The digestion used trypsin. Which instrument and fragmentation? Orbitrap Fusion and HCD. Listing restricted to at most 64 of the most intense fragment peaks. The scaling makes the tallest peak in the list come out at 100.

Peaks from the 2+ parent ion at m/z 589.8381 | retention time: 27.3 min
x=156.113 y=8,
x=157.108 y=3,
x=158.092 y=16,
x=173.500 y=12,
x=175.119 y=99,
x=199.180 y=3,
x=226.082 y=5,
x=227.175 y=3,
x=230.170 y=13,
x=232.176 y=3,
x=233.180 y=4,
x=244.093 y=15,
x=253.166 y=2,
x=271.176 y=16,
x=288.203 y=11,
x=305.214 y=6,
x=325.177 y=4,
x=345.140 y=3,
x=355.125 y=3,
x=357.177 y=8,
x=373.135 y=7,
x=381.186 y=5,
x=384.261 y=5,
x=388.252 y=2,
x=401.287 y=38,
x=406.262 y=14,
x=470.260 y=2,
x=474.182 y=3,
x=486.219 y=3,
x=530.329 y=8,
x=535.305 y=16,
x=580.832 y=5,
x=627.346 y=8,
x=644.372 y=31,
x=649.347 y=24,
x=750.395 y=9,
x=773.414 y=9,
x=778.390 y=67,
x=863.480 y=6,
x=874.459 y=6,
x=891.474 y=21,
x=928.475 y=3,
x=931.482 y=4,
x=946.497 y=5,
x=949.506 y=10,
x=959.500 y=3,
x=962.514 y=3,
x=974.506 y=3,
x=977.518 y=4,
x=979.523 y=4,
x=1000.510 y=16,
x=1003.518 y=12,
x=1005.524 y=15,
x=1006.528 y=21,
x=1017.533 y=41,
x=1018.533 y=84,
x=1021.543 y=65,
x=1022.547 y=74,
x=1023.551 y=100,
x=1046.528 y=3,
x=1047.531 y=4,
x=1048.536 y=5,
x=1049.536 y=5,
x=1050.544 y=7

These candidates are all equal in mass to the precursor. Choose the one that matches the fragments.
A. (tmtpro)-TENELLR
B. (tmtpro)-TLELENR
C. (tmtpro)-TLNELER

A; (tmtpro)-TENELLR. Tally of matched b and y ions: 11 for A, 3 for B and 3 for C.

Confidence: 0.99
Fragment annotation:
- y1-H2O, 157.108
- y1-NH3, 158.092
- y1, 175.119
- y2-NH3, 271.176
- y2, 288.203
- intact tag, 305.214
- internal ENE-H2O, 355.125
- internal NEL, 357.177
- internal ENE, 373.135
- y3-NH3, 384.261
- y3, 401.287
- b1, 406.262
- internal NELL, 470.260
- internal ENEL, 486.219
- y4, 530.329
- b2, 535.305
- precursor-H2O 2+, 580.832
- y5-NH3, 627.346
- y5, 644.372
- b3, 649.347
- a4, 750.395
- y6, 773.414
- b4, 778.390
- a5, 863.480
- b5, 891.474